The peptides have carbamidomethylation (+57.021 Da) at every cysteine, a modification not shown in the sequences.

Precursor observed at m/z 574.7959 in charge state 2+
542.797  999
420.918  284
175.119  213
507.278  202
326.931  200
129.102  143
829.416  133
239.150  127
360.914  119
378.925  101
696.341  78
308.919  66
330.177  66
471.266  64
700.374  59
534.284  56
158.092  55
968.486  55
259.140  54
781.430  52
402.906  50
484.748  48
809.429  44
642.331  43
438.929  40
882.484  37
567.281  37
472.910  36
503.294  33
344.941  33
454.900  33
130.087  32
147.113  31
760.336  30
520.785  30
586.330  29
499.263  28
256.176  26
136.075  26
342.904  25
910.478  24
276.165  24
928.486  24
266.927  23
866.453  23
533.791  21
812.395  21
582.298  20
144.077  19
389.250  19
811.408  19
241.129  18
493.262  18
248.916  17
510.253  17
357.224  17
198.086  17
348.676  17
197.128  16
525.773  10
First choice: VRENM[Oxidation]NLTR
Confidence in the match: almost certain
Elemental formula: C45H81N17O16S | Calculated mass: 1147.5768 Da | Error: +0.4 ppm | Matched intensity: 50% | Backbone bonds with an ion: 6 of 8 | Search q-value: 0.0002 | Protein's organism: Treponema denticola | Precursor neutral mass: 1147.577 Da | Residues whose order the peaks leave open: V1-R2, E3-N4
Peaks accounted for: 158.092 -> y1-NH3; 175.119 -> y1; 239.150 -> b2-NH3; 241.129 -> b4-H2O^2; 256.176 -> b2; 259.140 -> y2-NH3; 276.165 -> y2; 357.224 -> a3; 389.250 -> y3; 471.266 -> a4; 499.263 -> b4; 503.294 -> y4; 542.797 -> parent-CH4SO^2; 582.298 -> b5-CH4SO; 586.330 -> y5-CH4SO; 696.341 -> b6-CH4SO; 700.374 -> y6-CH4SO; 760.336 -> b6; 809.429 -> b7-CH4SO; 829.416 -> y7-CH4SO; 910.478 -> b8-CH4SO

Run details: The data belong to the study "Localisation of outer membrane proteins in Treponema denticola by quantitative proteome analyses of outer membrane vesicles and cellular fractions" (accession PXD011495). The origin of the sample is Treponema denticola ATCC 35405. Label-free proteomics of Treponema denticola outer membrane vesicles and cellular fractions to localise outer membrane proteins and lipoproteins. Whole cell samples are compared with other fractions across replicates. The peptides result from digestion with trypsin. Tandem mass spectra were obtained on Q Exactive.